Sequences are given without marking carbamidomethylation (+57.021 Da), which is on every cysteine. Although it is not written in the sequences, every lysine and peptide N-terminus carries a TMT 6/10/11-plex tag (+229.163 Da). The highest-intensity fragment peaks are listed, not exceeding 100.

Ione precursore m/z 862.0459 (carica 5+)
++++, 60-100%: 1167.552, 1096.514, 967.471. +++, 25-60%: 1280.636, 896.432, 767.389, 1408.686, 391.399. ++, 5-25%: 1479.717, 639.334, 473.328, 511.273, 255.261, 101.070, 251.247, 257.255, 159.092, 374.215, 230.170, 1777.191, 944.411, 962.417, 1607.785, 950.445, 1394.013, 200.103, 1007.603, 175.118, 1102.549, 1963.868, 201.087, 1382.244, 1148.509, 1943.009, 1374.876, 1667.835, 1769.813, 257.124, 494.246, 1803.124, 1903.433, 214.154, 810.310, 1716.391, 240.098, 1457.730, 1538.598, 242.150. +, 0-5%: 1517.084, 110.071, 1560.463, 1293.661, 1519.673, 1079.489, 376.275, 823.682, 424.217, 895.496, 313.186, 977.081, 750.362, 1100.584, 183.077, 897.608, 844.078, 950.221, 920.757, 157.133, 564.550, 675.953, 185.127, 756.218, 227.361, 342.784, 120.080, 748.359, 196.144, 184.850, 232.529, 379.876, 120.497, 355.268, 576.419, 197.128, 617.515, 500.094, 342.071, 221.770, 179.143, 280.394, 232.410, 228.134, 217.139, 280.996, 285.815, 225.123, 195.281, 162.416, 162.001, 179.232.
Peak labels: y1 at 175.118 | y3 at 374.215 | y4 at 511.273 | y5 at 639.334 | y6 at 767.389 | y7 at 896.432 | y8 at 967.471 | y9 at 1096.514 | y10 at 1167.552 | y11 at 1280.636 | y12 at 1408.686 | y13 at 1479.717 | y14 at 1607.785 | y19^2 at 1102.549 | y30^2 at 1903.433 | b18^2 at 1293.661 | y4-NH3 at 494.246 | y6-NH3 at 750.362 | y8-NH3 at 950.445 | y9-NH3 at 1079.489 | a3 at 473.328 | internal LA-CO at 157.133 | internal AE-H2O at 183.077 | internal LA at 185.127 | internal QA at 200.103 | internal AE at 201.087 | internal QL-CO at 214.154 | internal LN at 228.134 | internal QL at 242.150 | internal QQ at 257.124 | internal LQA at 313.186 | imm(Q) at 101.070 | imm(H) at 110.071 | intact tag at 230.170
Candidate peptides:
- SLARLDEDNCDLNKQVQQLQAQLAEAEQQHAQR, probability 99%
PTMs: only the fixed ones; Monoisotopic mass: 4305.1926 Da; Error: +0.1 ppm; Share of listed intensity explained: 63%; Cleavages seen: 16 of 32; Measured neutral mass: 4305.193 Da; Order taken from the database: S1-A3, R4-K14, Q15-Q18, A31-Q32

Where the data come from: The sample is from Mytilus galloprovincialis. Recorded for this sample: run type: fraction series; material: gills; mixed conditions: control, solvent control (acetone) and TDCPP 10 µg/L at 7 and 28 days; extract: high pH reversed-phase peptide fraction; fraction: fraction 4. For digestion, trypsin was used. Tandem mass spectra were obtained on LTQ Orbitrap Elite.